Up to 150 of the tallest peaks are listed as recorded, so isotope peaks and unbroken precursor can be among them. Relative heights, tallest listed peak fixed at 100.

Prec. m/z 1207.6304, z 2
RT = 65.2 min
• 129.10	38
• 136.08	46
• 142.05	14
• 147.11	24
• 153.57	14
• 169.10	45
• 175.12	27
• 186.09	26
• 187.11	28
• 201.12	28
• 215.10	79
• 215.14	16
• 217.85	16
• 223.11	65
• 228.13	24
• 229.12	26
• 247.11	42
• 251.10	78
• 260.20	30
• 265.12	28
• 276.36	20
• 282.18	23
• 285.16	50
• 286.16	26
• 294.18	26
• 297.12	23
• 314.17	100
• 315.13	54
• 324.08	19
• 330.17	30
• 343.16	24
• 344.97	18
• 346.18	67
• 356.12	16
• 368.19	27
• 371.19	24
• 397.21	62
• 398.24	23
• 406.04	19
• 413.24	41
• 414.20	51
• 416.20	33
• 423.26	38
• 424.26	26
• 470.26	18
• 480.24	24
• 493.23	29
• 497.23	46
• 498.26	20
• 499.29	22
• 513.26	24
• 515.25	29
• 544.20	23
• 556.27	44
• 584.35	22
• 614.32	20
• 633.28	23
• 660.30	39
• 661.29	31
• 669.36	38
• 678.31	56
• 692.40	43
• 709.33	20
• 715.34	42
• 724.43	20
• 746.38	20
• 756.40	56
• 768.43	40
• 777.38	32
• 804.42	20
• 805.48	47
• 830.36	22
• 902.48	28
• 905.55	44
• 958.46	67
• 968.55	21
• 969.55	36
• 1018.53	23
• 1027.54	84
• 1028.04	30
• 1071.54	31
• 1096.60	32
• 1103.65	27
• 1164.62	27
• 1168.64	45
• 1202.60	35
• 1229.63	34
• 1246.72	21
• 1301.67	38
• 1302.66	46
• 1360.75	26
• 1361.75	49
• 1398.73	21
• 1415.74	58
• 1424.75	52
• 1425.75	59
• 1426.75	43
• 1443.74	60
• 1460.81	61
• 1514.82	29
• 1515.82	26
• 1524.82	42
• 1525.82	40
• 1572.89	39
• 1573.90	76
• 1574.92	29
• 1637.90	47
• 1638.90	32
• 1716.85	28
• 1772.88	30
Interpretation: YTVENAVLVDAAAQ(+0.98)VLSM(+15.99)VYLK [fair]
Observed mass: 2413.246 Da
Ion assignments: 129.10: y1-H2O, 136.08: imm. Y, 147.11: y1, 247.11: b2-H2O, 260.20: y2, 265.12: b2, 285.16: internal NAV, 297.12: internal ENA-H2O, 315.13: internal ENA, 330.17: internal TVE, 343.16: internal VEN, 346.18: b3-H2O, 371.19: internal AAQ(+0.98)V, 398.24: internal NAVL, 413.24: internal AQ(+0.98)VL, 414.20: internal VENA, 423.26: y3, 493.23: b4, 660.30: b6-H2O, 661.29: b6-NH3, 669.36: y5, 678.31: b6, 692.40: y6-CH4SO, 756.40: y6, 777.38: b7, 805.48: y7-CH4SO, 968.55: y8, 1168.64: y10, 1425.75: y13, 1426.75: y13 iso1, 1524.82: y14, 1525.82: y14 iso1, 1637.90: y15, 1638.90: y15 iso1

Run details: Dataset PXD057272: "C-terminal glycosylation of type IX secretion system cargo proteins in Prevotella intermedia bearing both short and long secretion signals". In terms of species, the sample is from Prevotella intermedia ATCC 25611 = DSM 20706. Sample details: strain: ATCC 25611; medium: brain-heart infusion and tryptic soy broth with hemin, vitamin K and cysteine; time: 24 h growth. Proteins were proteolysed with trypsin. The data come from Orbitrap Fusion Lumos.